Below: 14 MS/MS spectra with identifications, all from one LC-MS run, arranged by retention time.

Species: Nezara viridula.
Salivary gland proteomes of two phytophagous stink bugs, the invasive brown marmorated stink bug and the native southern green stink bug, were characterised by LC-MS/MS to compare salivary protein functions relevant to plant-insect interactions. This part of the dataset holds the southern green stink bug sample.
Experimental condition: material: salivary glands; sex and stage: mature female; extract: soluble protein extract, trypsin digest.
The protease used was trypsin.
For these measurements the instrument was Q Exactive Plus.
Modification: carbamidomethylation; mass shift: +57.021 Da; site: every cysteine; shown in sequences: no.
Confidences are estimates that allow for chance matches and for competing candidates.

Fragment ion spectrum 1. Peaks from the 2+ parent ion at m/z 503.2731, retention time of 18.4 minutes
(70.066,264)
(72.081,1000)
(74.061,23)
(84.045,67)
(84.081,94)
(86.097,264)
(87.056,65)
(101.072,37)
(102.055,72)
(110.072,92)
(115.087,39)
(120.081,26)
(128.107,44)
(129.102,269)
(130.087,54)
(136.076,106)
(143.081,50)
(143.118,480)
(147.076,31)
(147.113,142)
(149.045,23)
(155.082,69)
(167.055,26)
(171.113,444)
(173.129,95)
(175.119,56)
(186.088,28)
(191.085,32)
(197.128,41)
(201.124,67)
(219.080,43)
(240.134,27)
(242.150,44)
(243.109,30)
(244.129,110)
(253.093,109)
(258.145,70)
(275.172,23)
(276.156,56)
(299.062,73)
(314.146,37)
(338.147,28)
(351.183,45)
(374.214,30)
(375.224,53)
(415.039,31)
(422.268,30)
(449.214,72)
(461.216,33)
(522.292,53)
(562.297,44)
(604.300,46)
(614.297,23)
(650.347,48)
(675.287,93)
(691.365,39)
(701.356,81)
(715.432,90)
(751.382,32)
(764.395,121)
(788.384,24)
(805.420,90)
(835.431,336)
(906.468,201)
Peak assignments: 72.08 (Imm-V); 84.05 (Imm-E-H2O); 84.08 (Imm-K-NH3); 87.06 (Imm-N); 101.07 (Imm-Q); 102.06 (Imm-E); 115.09 (internal-AA-CO); 120.08 (Imm-F); 129.10 (y1-H2O); 130.09 (y1-NH3); 143.08 (internal-AA); 143.12 (a2); 147.11 (y1); 171.11 (b2); 186.09 (internal-AN); 242.15 (b3); 243.11 (internal-NQ); 258.15 (y2-H2O); 276.16 (y2); 314.15 (internal-ANQ); 375.22 (y3); 461.22 (internal-ANQF); 522.29 (y4); 614.30 (b6-NH3); 650.35 (y5); 764.40 (y6); 835.43 (y7); 906.47 (y8)
Candidate: VAANQFVEK [99%]
Molecular formula: C45H72N12O14
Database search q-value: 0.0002
Species: Nezara viridula
Precursor neutral mass: 1004.532 Da
Residues the ladder does not order: none

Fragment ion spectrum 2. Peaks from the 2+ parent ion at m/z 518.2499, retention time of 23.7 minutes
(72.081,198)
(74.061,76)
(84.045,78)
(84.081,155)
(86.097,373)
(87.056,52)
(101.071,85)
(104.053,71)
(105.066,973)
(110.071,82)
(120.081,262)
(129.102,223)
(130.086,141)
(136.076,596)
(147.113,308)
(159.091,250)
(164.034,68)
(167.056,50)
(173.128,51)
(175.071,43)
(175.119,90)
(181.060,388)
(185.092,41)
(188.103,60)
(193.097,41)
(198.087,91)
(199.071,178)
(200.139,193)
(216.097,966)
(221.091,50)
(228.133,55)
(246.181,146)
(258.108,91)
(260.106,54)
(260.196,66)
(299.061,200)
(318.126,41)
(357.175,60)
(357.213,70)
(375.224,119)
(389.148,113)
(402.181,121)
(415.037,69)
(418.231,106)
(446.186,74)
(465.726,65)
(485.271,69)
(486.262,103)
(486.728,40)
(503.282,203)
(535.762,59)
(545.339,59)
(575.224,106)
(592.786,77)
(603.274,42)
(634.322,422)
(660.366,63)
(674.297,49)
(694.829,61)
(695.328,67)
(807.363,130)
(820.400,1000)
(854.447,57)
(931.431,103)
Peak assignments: 72.08 (Imm-V); 84.05 (Imm-E-H2O); 84.08 (Imm-K-NH3); 101.07 (Imm-Q); 104.05 (Imm-M); 129.10 (y1-H2O); 130.09 (y1-NH3); 147.11 (y1); 159.09 (Imm-W); 188.10 (a2); 198.09 (b2-H2O); 199.07 (b2-NH3); 216.10 (b2); 246.18 (y2); 258.11 (internal-QE); 260.11 (internal-MQ); 318.13 (internal-WM); 357.18 (internal-QEV); 357.21 (y3-H2O); 375.22 (y3); 389.15 (internal-MQE); 402.18 (b3); 446.19 (internal-QWM); 465.73 (y7-H2O++); 485.27 (y4-H2O); 503.28 (y4); 575.22 (internal-WMQE); 634.32 (y5); 820.40 (y6); 931.43 (y7-NH3)
Candidate: SQWMQEVK [99%]
Molecular formula: C45H70N12O14S
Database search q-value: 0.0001
Species: Nezara viridula
Precursor neutral mass: 1034.485 Da
Residues the ladder does not order: S1-Q2

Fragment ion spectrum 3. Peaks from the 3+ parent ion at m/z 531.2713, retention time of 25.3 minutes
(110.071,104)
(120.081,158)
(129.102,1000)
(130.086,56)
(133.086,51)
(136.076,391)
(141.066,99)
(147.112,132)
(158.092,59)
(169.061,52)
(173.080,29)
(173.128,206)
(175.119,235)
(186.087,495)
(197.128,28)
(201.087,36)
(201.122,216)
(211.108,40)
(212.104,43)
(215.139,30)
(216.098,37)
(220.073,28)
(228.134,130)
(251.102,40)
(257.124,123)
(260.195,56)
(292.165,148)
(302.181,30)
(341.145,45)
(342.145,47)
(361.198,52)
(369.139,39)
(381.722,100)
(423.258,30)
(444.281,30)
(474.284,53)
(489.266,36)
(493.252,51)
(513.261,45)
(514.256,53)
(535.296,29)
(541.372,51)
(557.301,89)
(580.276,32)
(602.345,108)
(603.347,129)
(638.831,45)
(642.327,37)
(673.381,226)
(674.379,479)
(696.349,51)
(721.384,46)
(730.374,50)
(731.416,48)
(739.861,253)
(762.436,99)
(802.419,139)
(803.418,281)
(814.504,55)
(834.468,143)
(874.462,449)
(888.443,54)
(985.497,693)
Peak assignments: 129.10 (y1-H2O); 130.09 (y1-NH3); 136.08 (Imm-Y); 147.11 (y1); 173.13 (a2); 201.12 (b2); 216.10 (internal-ASG); 260.20 (y2); 423.26 (y3); 493.25 (y9++); 557.30 (y10++); 638.83 (y11++); 696.35 (y12++); 730.37 (y6); 739.86 (y13++); 888.44 (y8); 985.50 (y9)
Candidate: LSDYKPSASGYYLK [99%]
Molecular formula: C74H110N16O23
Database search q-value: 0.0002
Species: Nezara viridula
Precursor neutral mass: 1590.792 Da
Residues the ladder does not order: S7-A8, S9-Y11

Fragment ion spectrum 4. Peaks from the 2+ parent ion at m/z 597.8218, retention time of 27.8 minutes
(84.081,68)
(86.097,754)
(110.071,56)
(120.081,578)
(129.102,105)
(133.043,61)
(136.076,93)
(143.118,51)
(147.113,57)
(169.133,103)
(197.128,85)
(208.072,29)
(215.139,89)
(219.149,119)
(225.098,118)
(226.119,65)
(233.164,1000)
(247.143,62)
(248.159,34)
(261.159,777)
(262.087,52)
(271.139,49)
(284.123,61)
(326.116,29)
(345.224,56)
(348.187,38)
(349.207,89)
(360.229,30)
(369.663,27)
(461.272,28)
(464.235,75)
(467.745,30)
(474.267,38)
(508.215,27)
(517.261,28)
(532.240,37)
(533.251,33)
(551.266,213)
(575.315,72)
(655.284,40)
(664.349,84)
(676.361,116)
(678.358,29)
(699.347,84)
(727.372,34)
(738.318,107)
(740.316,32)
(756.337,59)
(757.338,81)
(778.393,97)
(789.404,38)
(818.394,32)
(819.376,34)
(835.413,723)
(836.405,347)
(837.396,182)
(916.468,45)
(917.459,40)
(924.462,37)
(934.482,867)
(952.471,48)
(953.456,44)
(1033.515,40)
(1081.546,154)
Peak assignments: 84.08 (Imm-K-NH3); 86.10 (Imm-L/I); 120.08 (Imm-F); 129.10 (y1-H2O); 147.11 (y1); 219.15 (internal-FV-CO); 233.16 (a2); 247.14 (internal-FV); 248.16 (y2); 261.16 (b2); 271.14 (internal-VGN); 349.21 (y3); 360.23 (b3); 464.24 (y4); 467.75 (y9++); 533.25 (y5-H2O); 551.27 (y5); 664.35 (y6); 778.39 (y7); 818.39 (y8-NH3); 835.41 (y8); 916.47 (y9-H2O); 917.46 (y9-NH3); 934.48 (y9); 1081.55 (y10)
Candidate: IFVGNLSDTTK [99%]
Molecular formula: C53H87N13O18
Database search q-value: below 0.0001
Species: Nezara viridula
Precursor neutral mass: 1193.629 Da
Residues the ladder does not order: none

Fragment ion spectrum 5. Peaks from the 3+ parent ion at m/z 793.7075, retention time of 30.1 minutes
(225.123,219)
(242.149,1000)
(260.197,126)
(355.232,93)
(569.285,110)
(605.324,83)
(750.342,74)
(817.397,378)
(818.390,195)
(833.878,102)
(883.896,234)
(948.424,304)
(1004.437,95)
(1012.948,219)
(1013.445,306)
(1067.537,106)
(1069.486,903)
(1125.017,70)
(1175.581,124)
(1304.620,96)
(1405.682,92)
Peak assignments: 225.12 (b2-NH3); 242.15 (b2); 260.20 (y2); 355.23 (b3); 817.40 (y7); 883.90 (y15++); 948.42 (y16++); 1004.44 (y17-NH3++); 1012.95 (y17++); 1013.45 (y17++ iso1); 1069.49 (y18++); 1125.02 (y19-NH3++); 1175.58 (y10); 1304.62 (y11); 1405.68 (y12)
Candidate: LQLEETMETETEKPDESEIK [99%]
Molecular formula: C99H163N23O42S
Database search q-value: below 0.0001
Species: Nezara viridula
Precursor neutral mass: 2378.101 Da
Residues the ladder does not order: L1-Q2, T6-E8, T11-K13, P14-E18, I19-K20

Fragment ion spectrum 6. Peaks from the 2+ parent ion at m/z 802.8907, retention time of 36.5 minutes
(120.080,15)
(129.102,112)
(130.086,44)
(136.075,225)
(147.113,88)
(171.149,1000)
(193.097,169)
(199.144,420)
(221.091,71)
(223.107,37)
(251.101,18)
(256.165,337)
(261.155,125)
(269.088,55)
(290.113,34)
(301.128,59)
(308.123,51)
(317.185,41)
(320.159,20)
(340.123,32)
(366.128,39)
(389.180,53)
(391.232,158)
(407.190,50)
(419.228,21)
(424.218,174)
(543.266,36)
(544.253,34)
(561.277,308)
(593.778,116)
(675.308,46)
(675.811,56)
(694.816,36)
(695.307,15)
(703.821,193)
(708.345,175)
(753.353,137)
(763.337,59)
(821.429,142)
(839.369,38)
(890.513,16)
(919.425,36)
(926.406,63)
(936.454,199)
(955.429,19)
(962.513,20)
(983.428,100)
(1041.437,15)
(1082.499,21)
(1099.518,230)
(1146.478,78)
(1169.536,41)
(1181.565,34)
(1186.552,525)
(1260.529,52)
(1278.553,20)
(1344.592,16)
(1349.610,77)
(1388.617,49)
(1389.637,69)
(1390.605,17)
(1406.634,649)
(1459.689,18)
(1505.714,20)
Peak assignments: 120.08 (Imm-F); 129.10 (y1-H2O); 130.09 (y1-NH3); 136.08 (Imm-Y); 147.11 (y1); 171.15 (a2); 193.10 (internal-GY-CO); 199.14 (b2); 221.09 (internal-GY); 223.11 (internal-YS-CO); 251.10 (internal-YS); 256.17 (b3); 261.16 (y2); 290.11 (internal-GYS-H2O); 301.13 (internal-HY); 308.12 (internal-GYS); 320.16 (internal-VGY); 366.13 (internal-SYD); 391.23 (a4); 407.19 (y3-NH3); 419.23 (b4); 424.22 (y3); 543.27 (y4-H2O); 544.25 (y4-NH3); 561.28 (y4); 593.78 (y9++); 675.31 (y10++); 675.81 (y10++ iso1); 694.82 (y11-H2O++); 695.31 (y11-NH3++); 703.82 (y11++); 708.35 (y5); 753.35 (y12++); 821.43 (y6); 919.43 (y7-NH3); 936.45 (y7); 1082.50 (y8-NH3); 1099.52 (y8); 1181.57 (b10); 1186.55 (y9); 1349.61 (y10); 1388.62 (y11-H2O); 1406.63 (y11); 1505.71 (y12)
Candidate: VVGYSYDLFHYNK [99%]
Molecular formula: C77H105N17O21
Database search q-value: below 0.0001
Species: Nezara viridula
Precursor neutral mass: 1603.767 Da
Residues the ladder does not order: none

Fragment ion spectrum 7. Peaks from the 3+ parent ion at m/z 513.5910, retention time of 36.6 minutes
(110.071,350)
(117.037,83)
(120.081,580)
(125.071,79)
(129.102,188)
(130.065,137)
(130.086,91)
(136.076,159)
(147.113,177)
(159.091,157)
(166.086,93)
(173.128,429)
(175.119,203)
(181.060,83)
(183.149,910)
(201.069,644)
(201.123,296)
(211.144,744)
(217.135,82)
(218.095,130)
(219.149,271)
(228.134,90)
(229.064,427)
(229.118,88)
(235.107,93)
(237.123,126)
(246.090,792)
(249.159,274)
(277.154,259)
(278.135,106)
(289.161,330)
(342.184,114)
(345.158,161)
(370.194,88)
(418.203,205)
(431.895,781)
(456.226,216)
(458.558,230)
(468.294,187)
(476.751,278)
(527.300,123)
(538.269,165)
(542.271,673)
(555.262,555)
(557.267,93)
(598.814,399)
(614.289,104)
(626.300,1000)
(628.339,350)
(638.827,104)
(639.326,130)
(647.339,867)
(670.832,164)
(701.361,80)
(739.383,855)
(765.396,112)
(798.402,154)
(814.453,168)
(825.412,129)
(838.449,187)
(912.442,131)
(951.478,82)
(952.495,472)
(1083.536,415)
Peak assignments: 110.07 (Imm-H); 175.12 (y1); 183.15 (internal-PL-CO); 211.14 (internal-PL); 218.10 (a2); 229.06 (b2-NH3); 246.09 (b2); 278.14 (y4++); 289.16 (y2); 342.18 (internal-PLM); 345.16 (internal-MNV); 370.19 (y6++); 418.20 (y3); 431.90 (y11+++); 456.23 (b4); 476.75 (y8++); 542.27 (y9++); 555.26 (y4); 598.81 (y10++); 626.30 (y5); 638.83 (y11-NH3++); 639.33 (y11-NH3++ iso1); 647.34 (y11++); 739.38 (y6); 838.45 (y7); 952.50 (y8); 1083.54 (y9)
Candidate: MNPLMNVIAHENR [99%]
Molecular formula: C64H107N21O19S2
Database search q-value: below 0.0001
Species: Nezara viridula
Precursor neutral mass: 1537.751 Da
Residues the ladder does not order: M1-N2

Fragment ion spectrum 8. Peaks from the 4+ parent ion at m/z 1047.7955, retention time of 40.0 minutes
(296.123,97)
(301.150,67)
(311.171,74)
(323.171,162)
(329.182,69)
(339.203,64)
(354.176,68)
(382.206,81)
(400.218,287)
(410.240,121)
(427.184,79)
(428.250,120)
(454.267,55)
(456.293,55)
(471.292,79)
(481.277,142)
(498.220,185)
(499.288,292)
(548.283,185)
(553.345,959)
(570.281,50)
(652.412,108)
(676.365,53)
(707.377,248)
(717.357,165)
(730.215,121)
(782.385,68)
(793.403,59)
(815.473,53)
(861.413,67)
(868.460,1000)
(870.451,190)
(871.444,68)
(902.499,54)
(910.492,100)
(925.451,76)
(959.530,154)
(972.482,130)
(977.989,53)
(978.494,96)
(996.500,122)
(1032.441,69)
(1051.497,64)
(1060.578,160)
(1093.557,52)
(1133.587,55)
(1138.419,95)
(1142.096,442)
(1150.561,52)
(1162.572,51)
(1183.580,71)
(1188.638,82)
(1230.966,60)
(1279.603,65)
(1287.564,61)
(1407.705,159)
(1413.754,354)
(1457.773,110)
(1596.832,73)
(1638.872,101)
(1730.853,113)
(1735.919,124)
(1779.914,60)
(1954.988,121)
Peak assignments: 301.15 (internal-ASAA); 311.17 (internal-AAPA); 323.17 (internal-PPQ); 329.18 (internal-VASA); 339.20 (b4-H2O); 354.18 (internal-PQQ); 410.24 (b5-H2O); 427.18 (internal-PAEE); 428.25 (b5); 454.27 (internal-VEKP); 456.29 (y4); 471.29 (a6); 481.28 (b6-H2O); 498.22 (internal-PAEEA); 499.29 (b6); 548.28 (internal-PPPQQ); 553.35 (y5); 652.41 (y6); 707.38 (y13++); 815.47 (y7); 868.46 (y16++); 959.53 (y9); 978.49 (b11-H2O); 996.50 (b11); 1060.58 (y10); 1093.56 (b12); 1133.59 (y21-NH3++); 1142.10 (y21++); 1188.64 (y11); 1413.75 (y13); 1596.83 (y29++); 1638.87 (y15); 1735.92 (y16)
Candidate: VVASAAPAEEAPVVEEVEKPPPQQPPQPQQTGSYVPPALR [90%]
Molecular formula: C187H295N49O60
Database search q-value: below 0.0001
Species: Nezara viridula
Precursor neutral mass: 4187.153 Da
Residues the ladder does not order: V1-A5, P7-A11, V13-K19, P20-Q24, P26-Q27, P28-Q29, G32-S33, P37-R40

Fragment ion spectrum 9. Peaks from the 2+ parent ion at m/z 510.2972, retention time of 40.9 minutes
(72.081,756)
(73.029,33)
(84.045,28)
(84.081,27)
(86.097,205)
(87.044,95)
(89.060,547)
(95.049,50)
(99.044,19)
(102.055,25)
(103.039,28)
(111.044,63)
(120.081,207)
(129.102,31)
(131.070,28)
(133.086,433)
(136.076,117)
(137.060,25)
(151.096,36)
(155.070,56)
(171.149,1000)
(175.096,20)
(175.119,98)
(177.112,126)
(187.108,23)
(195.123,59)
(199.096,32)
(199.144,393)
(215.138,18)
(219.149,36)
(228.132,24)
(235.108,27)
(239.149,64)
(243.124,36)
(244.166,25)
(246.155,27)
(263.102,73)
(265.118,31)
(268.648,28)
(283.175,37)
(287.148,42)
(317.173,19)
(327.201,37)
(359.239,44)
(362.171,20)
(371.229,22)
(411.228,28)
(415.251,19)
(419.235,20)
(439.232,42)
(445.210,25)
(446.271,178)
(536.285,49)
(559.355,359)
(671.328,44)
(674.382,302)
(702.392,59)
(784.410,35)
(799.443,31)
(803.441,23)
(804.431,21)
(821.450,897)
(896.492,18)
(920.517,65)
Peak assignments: 72.08 (Imm-V); 86.10 (Imm-L/I); 120.08 (Imm-F); 171.15 (a2); 175.12 (y1); 199.14 (b2); 235.11 (internal-FD-CO); 246.16 (y2); 263.10 (internal-FD); 359.24 (y3); 362.17 (internal-VFD); 411.23 (y7++); 446.27 (y4); 559.36 (y5); 674.38 (y6); 803.44 (y7-H2O); 804.43 (y7-NH3); 821.45 (y7); 920.52 (y8)
Candidate: VVFDLSLAR [99%]
Molecular formula: C47H78N12O13
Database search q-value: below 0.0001
Species: Nezara viridula
Precursor neutral mass: 1018.580 Da
Residues the ladder does not order: none

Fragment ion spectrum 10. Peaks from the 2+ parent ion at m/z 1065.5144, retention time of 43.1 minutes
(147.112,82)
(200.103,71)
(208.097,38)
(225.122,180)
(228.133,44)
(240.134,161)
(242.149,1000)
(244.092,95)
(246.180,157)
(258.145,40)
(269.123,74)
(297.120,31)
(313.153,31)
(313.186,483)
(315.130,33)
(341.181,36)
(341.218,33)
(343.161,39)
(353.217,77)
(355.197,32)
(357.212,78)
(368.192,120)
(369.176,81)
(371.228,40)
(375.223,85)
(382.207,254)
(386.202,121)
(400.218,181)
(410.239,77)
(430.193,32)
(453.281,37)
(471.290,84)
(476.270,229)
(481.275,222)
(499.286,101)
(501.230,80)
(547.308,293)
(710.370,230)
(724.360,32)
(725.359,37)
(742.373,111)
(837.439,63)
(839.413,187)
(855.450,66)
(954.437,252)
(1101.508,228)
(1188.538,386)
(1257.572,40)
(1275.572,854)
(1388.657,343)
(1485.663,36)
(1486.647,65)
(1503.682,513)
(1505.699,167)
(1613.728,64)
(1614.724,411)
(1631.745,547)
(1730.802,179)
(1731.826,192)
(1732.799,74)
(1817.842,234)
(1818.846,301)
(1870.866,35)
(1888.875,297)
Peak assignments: 147.11 (y1); 200.10 (internal-QA); 225.12 (b2-NH3); 228.13 (internal-VQ); 240.13 (internal-ASV-H2O); 242.15 (b2); 244.09 (internal-QD); 246.18 (y2); 258.15 (internal-ASV); 313.19 (b3); 343.16 (internal-VQD); 357.21 (y3-H2O); 375.22 (y3); 382.21 (b4-H2O); 386.20 (internal-QASV); 400.22 (b4); 430.19 (internal-SVQD); 471.29 (a5); 476.27 (y4); 481.28 (b5-H2O); 499.29 (b5); 547.31 (y5); 710.37 (y6); 724.36 (b7-H2O); 742.37 (b7); 837.44 (b8-H2O); 839.41 (y7); 855.45 (b8); 954.44 (y8); 1101.51 (y9); 1188.54 (y10); 1257.57 (y11-H2O); 1275.57 (y11); 1388.66 (y12); 1485.66 (y13-H2O); 1486.65 (y13-NH3); 1503.68 (y13); 1613.73 (y14-H2O); 1614.72 (y14-NH3); 1631.75 (y14); 1730.80 (y15); 1817.84 (y16); 1818.85 (y16 iso1); 1870.87 (y17-H2O); 1888.88 (y17)
Candidate: LQASVQDLSSFDEYATEVK [99%]
Molecular formula: C93H144N22O35
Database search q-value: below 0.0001
Species: Nezara viridula
Precursor neutral mass: 2129.014 Da
Residues the ladder does not order: L1-Q2

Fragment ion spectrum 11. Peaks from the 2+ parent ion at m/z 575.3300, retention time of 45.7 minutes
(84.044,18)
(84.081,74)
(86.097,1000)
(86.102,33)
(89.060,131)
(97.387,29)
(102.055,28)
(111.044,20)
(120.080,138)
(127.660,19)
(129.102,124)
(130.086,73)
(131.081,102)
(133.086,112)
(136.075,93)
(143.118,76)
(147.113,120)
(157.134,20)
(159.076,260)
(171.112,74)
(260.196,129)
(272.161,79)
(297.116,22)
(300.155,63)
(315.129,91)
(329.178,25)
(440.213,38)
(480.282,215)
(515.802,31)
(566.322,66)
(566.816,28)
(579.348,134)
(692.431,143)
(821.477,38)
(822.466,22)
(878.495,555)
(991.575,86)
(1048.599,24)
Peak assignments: 84.04 (Imm-E-H2O); 84.08 (Imm-K-NH3); 86.10 (Imm-L/I); 102.06 (Imm-E); 129.10 (y1-H2O); 130.09 (y1-NH3); 131.08 (a2); 136.08 (Imm-Y); 143.12 (internal-GL-CO); 147.11 (y1); 159.08 (b2); 171.11 (internal-GL); 260.20 (y2); 272.16 (b3); 300.16 (internal-LGE); 329.18 (b4); 440.21 (b5-H2O); 480.28 (y4); 515.80 (y10-H2O++); 566.32 (precursor-H2O++); 566.82 (precursor-NH3++); 579.35 (y5); 692.43 (y6); 821.48 (y7); 878.50 (y8); 991.58 (y9); 1048.60 (y10)
Candidate: TGLGELVGYLK [99%]
Molecular formula: C53H88N12O16
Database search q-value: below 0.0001
Species: Nezara viridula
Precursor neutral mass: 1148.645 Da
Residues the ladder does not order: G8-Y9

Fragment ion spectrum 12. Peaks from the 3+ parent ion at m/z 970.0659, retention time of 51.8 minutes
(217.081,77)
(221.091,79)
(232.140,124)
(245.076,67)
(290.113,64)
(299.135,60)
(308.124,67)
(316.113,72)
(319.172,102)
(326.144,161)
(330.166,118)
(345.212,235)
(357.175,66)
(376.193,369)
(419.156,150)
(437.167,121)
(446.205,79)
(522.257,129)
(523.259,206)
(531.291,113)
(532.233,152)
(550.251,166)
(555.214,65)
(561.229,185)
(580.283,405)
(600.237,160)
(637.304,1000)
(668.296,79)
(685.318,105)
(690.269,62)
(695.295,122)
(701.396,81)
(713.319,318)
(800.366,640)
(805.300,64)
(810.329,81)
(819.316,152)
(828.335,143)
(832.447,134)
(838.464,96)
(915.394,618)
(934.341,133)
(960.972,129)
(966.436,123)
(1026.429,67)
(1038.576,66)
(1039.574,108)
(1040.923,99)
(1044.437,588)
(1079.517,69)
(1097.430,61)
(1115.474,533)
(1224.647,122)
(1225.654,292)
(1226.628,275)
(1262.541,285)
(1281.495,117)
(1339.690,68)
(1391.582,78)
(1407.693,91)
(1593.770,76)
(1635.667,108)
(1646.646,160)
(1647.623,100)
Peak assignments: 217.08 (internal-SE); 221.09 (b2); 232.14 (y2); 245.08 (internal-DE); 290.11 (b3-H2O); 299.14 (internal-PSN); 308.12 (b3); 316.11 (internal-AED); 319.17 (y3); 330.17 (internal-SEL); 376.19 (y4); 419.16 (b4-H2O); 437.17 (b4); 446.21 (internal-PSNF); 522.26 (a5); 523.26 (y5); 550.25 (b5); 561.23 (internal-PSNFD); 580.28 (y6); 637.30 (y7); 685.32 (a6); 690.27 (internal-PSNFDE); 695.30 (b6-H2O); 713.32 (b6); 800.37 (y8); 810.33 (b7-H2O); 828.34 (b7); 915.39 (y9); 1026.43 (y10-H2O); 1040.92 (y19++); 1044.44 (y10); 1115.47 (y11); 1262.54 (y12); 1391.58 (y13); 1635.67 (y15); 1646.65 (b14)
Candidate: GYSELYDPSNFDEEFAEDYGGFGSGR [99%]
Molecular formula: C129H170N30O48
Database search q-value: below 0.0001
Precursor neutral mass: 2907.176 Da
Residues the ladder does not order: G1-Y2, P8-F11, D12-E13, G25-R26

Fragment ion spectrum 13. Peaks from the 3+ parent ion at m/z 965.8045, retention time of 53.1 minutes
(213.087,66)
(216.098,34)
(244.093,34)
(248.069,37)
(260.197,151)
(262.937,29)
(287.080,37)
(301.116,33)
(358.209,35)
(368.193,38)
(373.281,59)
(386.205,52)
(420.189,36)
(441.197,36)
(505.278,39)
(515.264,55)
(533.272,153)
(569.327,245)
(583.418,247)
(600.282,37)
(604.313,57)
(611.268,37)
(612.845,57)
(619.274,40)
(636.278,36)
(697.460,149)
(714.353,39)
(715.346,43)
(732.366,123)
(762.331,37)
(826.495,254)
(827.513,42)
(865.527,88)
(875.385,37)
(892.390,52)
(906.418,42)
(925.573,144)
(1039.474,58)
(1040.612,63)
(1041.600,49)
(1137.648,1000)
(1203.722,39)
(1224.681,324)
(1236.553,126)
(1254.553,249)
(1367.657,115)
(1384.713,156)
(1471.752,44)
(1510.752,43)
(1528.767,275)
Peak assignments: 213.09 (internal-PD); 216.10 (internal-SQ); 244.09 (internal-EN); 248.07 (internal-SC); 260.20 (y2); 358.21 (a5); 368.19 (b5-H2O); 373.28 (y3); 386.21 (b5); 441.20 (internal-PDVE); 505.28 (a6); 515.26 (b6-H2O); 533.27 (b6); 569.33 (y10++); 583.42 (y5); 604.31 (b7); 612.85 (y11++); 697.46 (y6); 714.35 (b8-H2O); 715.35 (b8-NH3); 732.37 (b8); 826.50 (y7); 892.39 (b9); 925.57 (y8); 1039.47 (b10); 1040.61 (y9); 1137.65 (y10); 1224.68 (y11); 1236.55 (b12-H2O); 1254.55 (b12); 1367.66 (b13); 1384.71 (y12); 1471.75 (y13); 1510.75 (y14-H2O); 1528.77 (y14)
Candidate: LGGSAFAQCFSQIGSCSPDVENPLLLK [99%]
Molecular formula: C126H199N33O41S2
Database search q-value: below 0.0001
Species: Nezara viridula
Precursor neutral mass: 2894.392 Da
Residues the ladder does not order: L1-A5, S11-Q12, P23-L24, L26-K27

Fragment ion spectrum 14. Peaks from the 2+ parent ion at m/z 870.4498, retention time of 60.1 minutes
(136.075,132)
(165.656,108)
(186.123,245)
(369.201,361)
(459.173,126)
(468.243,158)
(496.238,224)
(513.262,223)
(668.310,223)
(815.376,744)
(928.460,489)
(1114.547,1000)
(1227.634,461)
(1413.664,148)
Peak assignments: 369.20 (y3); 496.24 (b5-NH3); 513.26 (b5); 668.31 (y6); 815.38 (y7); 928.46 (y8); 1114.55 (y9); 1227.63 (y10)
Candidate: GLDNLLWIFSPDHGR [90%]
Molecular formula: C80H118N22O22
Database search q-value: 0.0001
Species: Nezara viridula
Precursor neutral mass: 1738.885 Da
Residues the ladder does not order: G1-L5, S10-D12, H13-R15